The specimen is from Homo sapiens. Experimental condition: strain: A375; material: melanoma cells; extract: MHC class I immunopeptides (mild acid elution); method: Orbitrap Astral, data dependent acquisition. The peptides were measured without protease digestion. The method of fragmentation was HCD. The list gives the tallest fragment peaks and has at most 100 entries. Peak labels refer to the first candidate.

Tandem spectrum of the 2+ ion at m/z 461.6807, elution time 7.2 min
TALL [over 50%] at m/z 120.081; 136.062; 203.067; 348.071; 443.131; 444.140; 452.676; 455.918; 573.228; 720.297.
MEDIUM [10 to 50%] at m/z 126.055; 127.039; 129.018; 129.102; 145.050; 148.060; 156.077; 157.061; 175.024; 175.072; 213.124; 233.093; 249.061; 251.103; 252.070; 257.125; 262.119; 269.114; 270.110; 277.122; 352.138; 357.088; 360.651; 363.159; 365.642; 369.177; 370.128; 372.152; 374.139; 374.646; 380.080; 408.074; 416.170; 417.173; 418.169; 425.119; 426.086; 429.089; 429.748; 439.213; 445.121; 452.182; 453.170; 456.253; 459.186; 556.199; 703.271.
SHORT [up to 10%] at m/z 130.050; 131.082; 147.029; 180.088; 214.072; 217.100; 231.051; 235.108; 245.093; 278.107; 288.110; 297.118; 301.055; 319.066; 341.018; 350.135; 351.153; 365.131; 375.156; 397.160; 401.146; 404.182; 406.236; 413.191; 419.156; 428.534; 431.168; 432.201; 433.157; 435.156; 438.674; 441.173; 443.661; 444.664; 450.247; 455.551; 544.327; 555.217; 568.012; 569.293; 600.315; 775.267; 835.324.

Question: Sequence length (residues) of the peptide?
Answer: Peptide length = 8 residues.

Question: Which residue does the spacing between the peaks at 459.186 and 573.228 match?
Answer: The observed gap, 114.042, agrees with the residue mass of asparagine (N), 114.043.

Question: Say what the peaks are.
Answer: 156.08 (y1) | 257.13 (y2) | 372.15 (y3) | 459.19 (y4) | 573.23 (y5) | 720.30 (y6) | 360.65 (y6^2) | 835.32 (y7) | 418.17 (y7^2) | 203.07 (b2) | 350.14 (b3) | 441.17 (y4-H2O) | 555.22 (y5-H2O) | 556.20 (y5-NH3) | 703.27 (y6-NH3) | 352.14 (y6-NH3^2) | 175.07 (a2) | 452.68 (p-H2O^2) | 453.17 (p-NH3^2) | 120.08 (immonium F)

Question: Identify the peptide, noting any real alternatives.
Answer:
  SDFNSDTH, probability 0.99

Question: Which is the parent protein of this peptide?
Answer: Glyceraldehyde-3-phosphate dehydrogenase (GAPDH, P04406), residues 284 to 291.

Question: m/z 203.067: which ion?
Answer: The peak at m/z 203.067 comes from b2, that is, the first 2 residues (SD), charge 1+.

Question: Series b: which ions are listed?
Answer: b2 and b3.

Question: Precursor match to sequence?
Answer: By calculation the m/z is 461.6805, which means an error of +0.4 ppm.